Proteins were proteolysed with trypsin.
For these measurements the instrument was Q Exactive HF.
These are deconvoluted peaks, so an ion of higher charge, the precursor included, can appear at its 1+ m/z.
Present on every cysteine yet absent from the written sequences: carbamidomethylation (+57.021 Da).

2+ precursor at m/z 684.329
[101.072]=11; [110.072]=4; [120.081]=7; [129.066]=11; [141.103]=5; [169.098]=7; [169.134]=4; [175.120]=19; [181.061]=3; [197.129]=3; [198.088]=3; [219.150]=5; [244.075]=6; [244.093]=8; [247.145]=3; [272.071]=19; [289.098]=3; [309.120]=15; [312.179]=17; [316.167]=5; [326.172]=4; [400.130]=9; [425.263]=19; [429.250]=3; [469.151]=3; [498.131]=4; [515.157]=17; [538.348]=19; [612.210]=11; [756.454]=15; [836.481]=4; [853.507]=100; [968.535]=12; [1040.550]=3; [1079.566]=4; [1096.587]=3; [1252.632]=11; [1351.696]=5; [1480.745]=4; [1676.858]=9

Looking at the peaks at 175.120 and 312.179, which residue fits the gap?
For a gap of 137.059, the match is histidine (H), with residue mass 137.059.

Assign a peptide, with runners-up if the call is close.
[Gln->pyro-Glu]-QCQDPAFLLHR, probability 0.99

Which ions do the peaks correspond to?
101.07 immonium Q, 110.07 immonium H, 120.08 immonium F, 141.10 PA-CO internal, 169.10 PA internal, 175.12 y1, 244.08 a2, 244.09 QD internal, 272.07 b2, 289.10 CQ internal, 312.18 y2, 316.17 PAF internal, 400.13 b3, 425.26 y3, 429.25 PAFL internal, 498.13 b4-NH3, 515.16 b4, 538.35 y4, 612.21 b5, 756.45 y6, 836.48 y7-NH3, 853.51 y7, 968.54 y8, 1079.57 y9-NH3, 1096.59 y9

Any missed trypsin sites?
No missed cleavages.

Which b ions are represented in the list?
b2, b3, b4 and b5.

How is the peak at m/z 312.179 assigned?
Peak at m/z 312.179, assigned y2: the last 2 residues (HR), charge 1+.